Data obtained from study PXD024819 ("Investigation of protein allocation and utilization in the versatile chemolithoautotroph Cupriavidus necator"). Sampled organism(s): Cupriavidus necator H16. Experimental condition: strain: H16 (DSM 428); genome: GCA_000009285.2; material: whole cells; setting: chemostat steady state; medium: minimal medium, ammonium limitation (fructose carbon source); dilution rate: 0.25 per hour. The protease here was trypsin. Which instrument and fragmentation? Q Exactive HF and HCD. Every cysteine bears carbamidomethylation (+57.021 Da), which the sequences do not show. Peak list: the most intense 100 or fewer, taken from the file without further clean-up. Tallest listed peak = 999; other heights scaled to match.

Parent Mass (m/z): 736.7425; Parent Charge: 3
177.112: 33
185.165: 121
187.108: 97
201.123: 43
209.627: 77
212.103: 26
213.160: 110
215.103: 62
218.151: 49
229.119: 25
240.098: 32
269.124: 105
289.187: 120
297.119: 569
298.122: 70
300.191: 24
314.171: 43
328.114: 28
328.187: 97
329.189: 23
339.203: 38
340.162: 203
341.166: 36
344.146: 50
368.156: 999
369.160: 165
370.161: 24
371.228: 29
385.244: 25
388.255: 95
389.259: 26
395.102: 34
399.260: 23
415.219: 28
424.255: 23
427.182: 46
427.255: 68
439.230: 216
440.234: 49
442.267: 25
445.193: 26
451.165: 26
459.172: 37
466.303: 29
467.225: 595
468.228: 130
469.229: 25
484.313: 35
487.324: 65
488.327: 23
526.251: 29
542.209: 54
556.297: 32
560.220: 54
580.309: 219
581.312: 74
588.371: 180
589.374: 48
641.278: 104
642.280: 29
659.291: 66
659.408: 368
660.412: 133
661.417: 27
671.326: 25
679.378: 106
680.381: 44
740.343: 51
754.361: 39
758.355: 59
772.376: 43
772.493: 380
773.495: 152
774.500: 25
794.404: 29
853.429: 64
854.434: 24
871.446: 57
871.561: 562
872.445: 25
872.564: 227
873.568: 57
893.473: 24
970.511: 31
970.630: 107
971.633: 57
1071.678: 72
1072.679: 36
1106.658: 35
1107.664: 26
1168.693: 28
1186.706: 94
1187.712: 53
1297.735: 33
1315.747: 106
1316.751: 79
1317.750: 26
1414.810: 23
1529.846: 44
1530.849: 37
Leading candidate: (pyro)-QAGGAVLVDVEDTVVLATVVAAK (confident)
Calculated mass: 2207.2049 Da
Share of listed intensity explained: 86%
Backbone bonds with an ion: 19 of 22
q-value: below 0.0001
Protein: Polyribonucleotide nucleotidyltransferase (pnp, Q0KCT4)
Position in protein: 28-50
Protein's organism: Cupriavidus necator
Ions assigned: VL-CO internal 185.165 | VD-CO internal 187.108 | y2-NH3 201.123 | a3 212.103 | VL internal 213.160 | VD internal 215.103 | y2 218.151 | VE internal 229.119 | b3 240.098 | a4 269.124 | y3 289.187 | b4 297.119 | b4 isotope 298.122 | TVV internal 300.191 | VDV internal 314.171 | LVD internal 328.187 | LVD internal isotope 329.189 | a5 340.162 | a5 isotope 341.166 | DVE internal 344.146 | b5 368.156 | b5 isotope 369.160 | b5 2nd isotope 370.161 | y4-NH3 371.228 | VLAT internal 385.244 | y4 388.255 | y4 isotope 389.259 | DTVV internal 415.219 | VLVD internal 427.255 | a6 439.230 | a6 isotope 440.234 | VEDT internal 445.193 | DVED internal 459.172 | b6 467.225 | b6 isotope 468.228 | b6 2nd isotope 469.229 | y5 487.324 | y5 isotope 488.327 | b7 580.309 | b7 isotope 581.312 | y6 588.371 | y6 isotope 589.374 | y7 659.408 | y7 isotope 660.412 | y7 2nd isotope 661.417 | b8 679.378 | b8 isotope 680.381 | y8 772.493 | y8 isotope 773.495 | y8 2nd isotope 774.500 | b9 794.404 | y9 871.561 | y9 isotope 872.564 | y9 2nd isotope 873.568 | b10 893.473 | y10 970.630 | y10 isotope 971.633 | y11 1071.678 | y11 isotope 1072.679 | y12-H2O 1168.693 | y12 1186.706 | y12 isotope 1187.712 | y13-H2O 1297.735 | y13 1315.747 | y13 isotope 1316.751 | y13 2nd isotope 1317.750 | y14 1414.810 | y15 1529.846 | y15 isotope 1530.849